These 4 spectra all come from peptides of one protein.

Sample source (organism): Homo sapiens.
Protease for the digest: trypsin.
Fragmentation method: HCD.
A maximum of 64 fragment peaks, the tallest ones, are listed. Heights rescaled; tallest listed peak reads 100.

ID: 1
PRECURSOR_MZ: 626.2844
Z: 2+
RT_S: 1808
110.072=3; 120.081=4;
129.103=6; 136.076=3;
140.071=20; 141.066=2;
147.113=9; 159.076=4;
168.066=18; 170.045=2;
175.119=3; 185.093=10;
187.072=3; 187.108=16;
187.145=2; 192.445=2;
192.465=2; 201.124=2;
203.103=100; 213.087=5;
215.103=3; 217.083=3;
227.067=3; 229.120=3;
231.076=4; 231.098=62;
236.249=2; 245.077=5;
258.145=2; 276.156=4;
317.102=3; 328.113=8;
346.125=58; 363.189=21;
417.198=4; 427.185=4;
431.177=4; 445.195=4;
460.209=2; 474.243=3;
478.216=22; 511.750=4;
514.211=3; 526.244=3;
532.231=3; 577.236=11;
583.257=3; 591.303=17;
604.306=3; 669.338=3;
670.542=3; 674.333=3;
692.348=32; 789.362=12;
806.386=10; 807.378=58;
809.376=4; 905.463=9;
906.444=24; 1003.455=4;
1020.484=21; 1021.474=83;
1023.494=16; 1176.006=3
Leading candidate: TEDVN(deam)TLDSEK
Estimated confidence: 99%
Ion assignments: {"y1": 147.113, "y2": 276.156, "y3": 363.189, "y4": 478.216, "y5": 591.303, "y6": 692.348, "y7": 807.378, "y8": 906.444, "y9": 1021.474, "b2": 231.098, "b3": 346.125, "b4": 445.195, "y1-H2O": 129.103, "y2-H2O": 258.145, "y4-H2O": 460.209, "y6-H2O": 674.333, "y7-H2O": 789.362, "y9-H2O": 1003.455, "b2-H2O": 213.087, "b3-H2O": 328.113, "b4-H2O": 427.185, "a2": 203.103, "a4": 417.198, "internal DV-CO": 187.108, "internal LD-CO": 201.124, "internal DV": 215.103, "internal N(deam)T": 217.083, "internal ED-H2O": 227.067, "internal LD": 229.120, "internal ED": 245.077, "internal DVN(deam)T": 431.177}

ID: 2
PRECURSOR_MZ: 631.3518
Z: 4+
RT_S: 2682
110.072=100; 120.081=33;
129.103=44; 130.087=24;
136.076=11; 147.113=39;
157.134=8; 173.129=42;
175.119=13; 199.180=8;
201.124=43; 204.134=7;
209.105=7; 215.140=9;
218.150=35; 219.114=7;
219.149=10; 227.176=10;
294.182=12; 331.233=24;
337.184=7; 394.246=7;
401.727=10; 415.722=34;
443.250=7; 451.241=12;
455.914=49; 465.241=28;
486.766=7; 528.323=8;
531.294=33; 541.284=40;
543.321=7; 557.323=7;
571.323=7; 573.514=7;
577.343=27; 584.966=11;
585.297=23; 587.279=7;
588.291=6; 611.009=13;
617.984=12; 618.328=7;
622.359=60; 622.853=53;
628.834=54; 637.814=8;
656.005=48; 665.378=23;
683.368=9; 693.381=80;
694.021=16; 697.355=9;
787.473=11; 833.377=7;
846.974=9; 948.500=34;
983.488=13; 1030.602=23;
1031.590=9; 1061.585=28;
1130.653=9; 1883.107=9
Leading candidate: GGRTALHHAALNGHVEMVNLLLAK
Estimated confidence: 99%
Ion assignments: {"y1": 147.113, "y2": 218.150, "y3": 331.233, "y9": 1030.602, "y16^2+": 846.974, "b7": 693.381, "b8^2+": 415.722, "b9^2+": 451.241, "b10^2+": 486.766, "b13^2+": 628.834, "b14^2+": 697.355, "b14^3+": 465.241, "b16^3+": 541.284, "b17^3+": 584.966, "b18^3+": 617.984, "b19^2+": 983.488, "b19^3+": 656.005, "y1-H2O": 129.103, "y1-NH3": 130.087, "y2-NH3": 201.124, "y19-H2O^2+": 1031.590, "internal LL-CO": 199.180, "internal HA": 209.105, "internal LL": 227.176, "imm H": 110.072}

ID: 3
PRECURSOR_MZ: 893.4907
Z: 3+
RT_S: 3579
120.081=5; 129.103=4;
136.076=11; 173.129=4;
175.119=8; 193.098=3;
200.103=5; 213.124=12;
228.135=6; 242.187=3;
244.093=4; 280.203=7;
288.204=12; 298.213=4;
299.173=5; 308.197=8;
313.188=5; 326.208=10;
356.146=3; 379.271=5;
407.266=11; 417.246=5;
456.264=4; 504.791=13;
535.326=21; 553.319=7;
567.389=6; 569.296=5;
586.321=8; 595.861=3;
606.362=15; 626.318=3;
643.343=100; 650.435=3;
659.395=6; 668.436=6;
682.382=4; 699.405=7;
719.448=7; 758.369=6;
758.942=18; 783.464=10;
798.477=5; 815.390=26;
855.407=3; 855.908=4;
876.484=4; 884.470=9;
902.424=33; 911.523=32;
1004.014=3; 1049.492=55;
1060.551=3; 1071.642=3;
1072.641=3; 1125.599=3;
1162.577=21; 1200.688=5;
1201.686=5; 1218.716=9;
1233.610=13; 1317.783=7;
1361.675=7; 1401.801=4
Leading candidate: (ac)-AVLKLTDQPPLVQAIFSGDPEEIR
Estimated confidence: 99%
Ion assignments: {"y1": 175.119, "y2": 288.204, "y3": 417.246, "y5": 643.343, "y6": 758.369, "y7": 815.390, "y8": 902.424, "y9": 1049.492, "y10": 1162.577, "y11": 1233.610, "y12": 1361.675, "y16^2+": 884.470, "b2": 213.124, "b3": 326.208, "b5": 567.389, "b6": 668.436, "b7": 783.464, "b8": 911.523, "b8^2+": 456.264, "b9^2+": 504.791, "b10^2+": 553.319, "b11": 1218.716, "b12": 1317.783, "b12^2+": 659.395, "b14^2+": 758.942, "y5-NH3": 626.318, "b3-H2O": 308.197, "b11-NH3": 1201.686, "a3": 298.213, "internal QA": 200.103, "internal VQ": 228.135, "internal LK": 242.187, "internal DQ": 244.093, "internal VQA": 299.173, "internal QAI": 313.188, "internal PEE": 356.146, "internal PPLV": 407.266, "internal PPLVQ": 535.326, "internal PPLVQA": 606.362, "imm F": 120.081}

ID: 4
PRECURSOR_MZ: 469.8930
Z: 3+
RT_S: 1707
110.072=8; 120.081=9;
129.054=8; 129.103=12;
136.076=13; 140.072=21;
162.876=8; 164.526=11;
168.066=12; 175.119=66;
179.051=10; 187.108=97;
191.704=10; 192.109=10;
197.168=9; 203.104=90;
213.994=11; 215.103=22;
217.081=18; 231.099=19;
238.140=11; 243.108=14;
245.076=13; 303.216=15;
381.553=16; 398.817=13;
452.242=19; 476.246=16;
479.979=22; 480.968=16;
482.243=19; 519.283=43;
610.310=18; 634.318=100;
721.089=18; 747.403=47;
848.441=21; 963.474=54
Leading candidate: TEDVN(deam)TLDSEKR
Estimated confidence: 99%
Ion assignments: {"y1": 175.119, "y2": 303.216, "y4": 519.283, "y5": 634.318, "y6": 747.403, "y7": 848.441, "y8": 963.474, "y8^2+": 482.243, "b2": 231.099, "a2": 203.104, "internal DV-CO": 187.108, "internal DV": 215.103, "internal N(deam)T": 217.081, "internal ED": 245.076}

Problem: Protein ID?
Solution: Serine/threonine-protein phosphatase 6 regulatory ankyrin repeat subunit B (ANKRD44, Q8N8A2).

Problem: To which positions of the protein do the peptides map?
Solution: AVLKLTDQPPLVQAIFSGDPEEIR (2-25), TEDVNTLDSEK (31-41), TEDVNTLDSEKR (31-42), GGRTALHHAALNGHVEMVNLLLAK (139-162).

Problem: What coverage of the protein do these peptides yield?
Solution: Coverage = 60/993 residues = 6%.